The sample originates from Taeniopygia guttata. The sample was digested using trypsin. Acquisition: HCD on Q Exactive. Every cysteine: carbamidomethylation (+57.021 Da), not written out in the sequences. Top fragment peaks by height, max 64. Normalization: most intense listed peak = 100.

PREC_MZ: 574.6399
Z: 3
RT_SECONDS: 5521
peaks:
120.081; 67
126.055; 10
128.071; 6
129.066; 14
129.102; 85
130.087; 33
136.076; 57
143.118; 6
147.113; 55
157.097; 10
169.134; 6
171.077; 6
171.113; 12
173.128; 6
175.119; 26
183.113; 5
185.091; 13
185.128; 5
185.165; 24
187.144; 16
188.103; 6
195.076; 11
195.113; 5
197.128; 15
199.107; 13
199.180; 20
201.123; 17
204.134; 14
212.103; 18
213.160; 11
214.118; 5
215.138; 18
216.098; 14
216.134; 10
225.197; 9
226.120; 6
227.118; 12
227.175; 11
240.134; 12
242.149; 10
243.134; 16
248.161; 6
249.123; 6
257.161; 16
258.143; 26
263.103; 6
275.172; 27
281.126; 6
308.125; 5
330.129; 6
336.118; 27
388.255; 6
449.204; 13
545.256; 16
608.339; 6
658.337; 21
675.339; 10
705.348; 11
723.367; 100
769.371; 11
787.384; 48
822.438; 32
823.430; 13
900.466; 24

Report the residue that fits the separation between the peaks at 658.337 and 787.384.
gap=129.047; residue=glutamate (E); residue mass=129.043

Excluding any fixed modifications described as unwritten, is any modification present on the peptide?
Yes, deamidation on N10.

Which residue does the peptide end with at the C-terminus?
Lysine, i.e. K.

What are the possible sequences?
SKEEALELVN[Deamidated]GYIQK
Confidence: very high

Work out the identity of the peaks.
{"129.102": "y1-H2O", "130.087": "y1-NH3", "136.076": "Imm-Y", "147.113": "y1", "185.128": "int(AL)", "185.165": "int(LV-CO)", "199.107": "b2-NH3", "213.160": "int(LV)", "215.138": "int(LE-CO)", "216.134": "b2", "242.149": "int(IQ)", "243.134": "int(LE)", "257.161": "y2-H2O", "258.143": "y2-NH3", "275.172": "y2", "330.129": "int(EEA)", "336.118": "int(N[Deamidated]GY)", "388.255": "y3", "449.204": "int(N[Deamidated]GYI)", "545.256": "b5", "608.339": "y5", "658.337": "b6", "723.367": "y6", "769.371": "b7-H2O", "787.384": "b7", "822.438": "y7", "900.466": "b8"}

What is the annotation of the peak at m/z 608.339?
m/z 608.339 is assigned as y5, that is, the last 5 residues (GYIQK), charge 1+.

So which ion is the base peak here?
m/z 723.367 is y6: the last 6 residues (NGYIQK), charge 1+.

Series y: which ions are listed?
y1, y2, y3, y5, y6 and y7.

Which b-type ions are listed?
b2, b5, b6, b7 and b8.